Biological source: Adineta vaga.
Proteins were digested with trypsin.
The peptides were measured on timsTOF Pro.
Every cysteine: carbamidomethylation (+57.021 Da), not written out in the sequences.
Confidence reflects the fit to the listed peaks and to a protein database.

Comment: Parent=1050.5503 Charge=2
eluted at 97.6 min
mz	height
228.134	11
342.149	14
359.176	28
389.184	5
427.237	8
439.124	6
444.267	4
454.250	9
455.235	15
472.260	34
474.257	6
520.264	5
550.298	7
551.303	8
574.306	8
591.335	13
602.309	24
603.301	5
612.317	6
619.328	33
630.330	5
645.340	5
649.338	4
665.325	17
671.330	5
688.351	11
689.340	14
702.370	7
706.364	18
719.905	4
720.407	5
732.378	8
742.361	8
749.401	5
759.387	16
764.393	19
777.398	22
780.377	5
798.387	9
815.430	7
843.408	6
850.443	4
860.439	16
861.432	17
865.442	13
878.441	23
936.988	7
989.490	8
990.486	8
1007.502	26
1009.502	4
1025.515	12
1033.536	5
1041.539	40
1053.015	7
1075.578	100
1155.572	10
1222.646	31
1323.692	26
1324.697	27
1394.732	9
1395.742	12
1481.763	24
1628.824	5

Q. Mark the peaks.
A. 550.298 y4, 665.325 y5 +D, 764.393 y6 +V, 865.442 y7 +T, 1075.578 y9 +PL, 1222.646 y10 +F, 1323.692 y11 +T, 1394.732 y12 +A, 1481.763 y13 +S, 1628.824 y14 +F, 936.988 y16^2+ +ML, 228.134 b2 +QV, 359.176 b3 +M, 472.260 b4 +L, 619.328 b5 +F, 706.364 b6 +S, 777.398 b7 +A, 878.441 b8 +T, 1025.515 b9 +F, 732.378 y13-H2O^2+, 342.149 b3-NH3, 454.250 b4-H2O, 455.235 b4-NH3, 688.351 b6-H2O, 689.340 b6-NH3, 759.387 b7-H2O, 860.439 b8-H2O, 1007.502 b9-H2O, 444.267 a4, 591.335 a5, 749.401 a7, 1041.539 precursor-H2O^2+, 1324.697 y11 iso1, 1395.742 y12 iso1

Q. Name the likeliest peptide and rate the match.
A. QVMLFSATFPLTVDDFIR 99%

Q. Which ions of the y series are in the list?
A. y4, y5, y6, y7, y9, y10, y11, y12, y13, y14 and y16.

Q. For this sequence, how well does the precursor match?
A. Computed m/z 1050.5454, giving +4.7 ppm error.